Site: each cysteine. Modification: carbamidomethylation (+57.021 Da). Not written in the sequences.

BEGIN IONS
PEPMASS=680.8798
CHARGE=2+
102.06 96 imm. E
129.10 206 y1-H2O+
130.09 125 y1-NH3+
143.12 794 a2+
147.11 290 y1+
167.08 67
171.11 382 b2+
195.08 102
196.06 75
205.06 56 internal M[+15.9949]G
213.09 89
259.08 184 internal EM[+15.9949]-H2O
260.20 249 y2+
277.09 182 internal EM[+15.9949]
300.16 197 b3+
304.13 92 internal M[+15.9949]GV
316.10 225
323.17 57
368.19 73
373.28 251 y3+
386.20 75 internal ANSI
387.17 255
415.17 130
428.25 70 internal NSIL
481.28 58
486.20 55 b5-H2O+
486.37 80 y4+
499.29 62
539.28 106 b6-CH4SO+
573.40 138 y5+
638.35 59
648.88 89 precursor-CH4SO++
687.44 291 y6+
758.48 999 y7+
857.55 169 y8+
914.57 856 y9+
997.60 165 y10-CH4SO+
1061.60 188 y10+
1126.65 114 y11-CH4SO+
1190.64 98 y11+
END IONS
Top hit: GIEM[+15.9949]GVANSILIK (prob. 0.99)
PTMs: oxidation on M4; Formula: C59H105N15O19S; Precursor error: +1.4 ppm; Bond coverage: 11 of 12; Order not shown by the fragments: G1-I2

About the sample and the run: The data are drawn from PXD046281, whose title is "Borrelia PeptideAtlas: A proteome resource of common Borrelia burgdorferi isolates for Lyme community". Biological source: Borreliella burgdorferi. Cultured spirochetes; membrane proteins enriched by surface biotinylation, total proteome fractionated by high pH reversed-phase chromatography; tryptic digests analysed by LC-MS/MS (Q Exactive and other instruments). Sample details: run type: fraction series; strain: B31-5A4; extract: total proteome, high pH reversed-phase fractionation; fraction: fraction 9.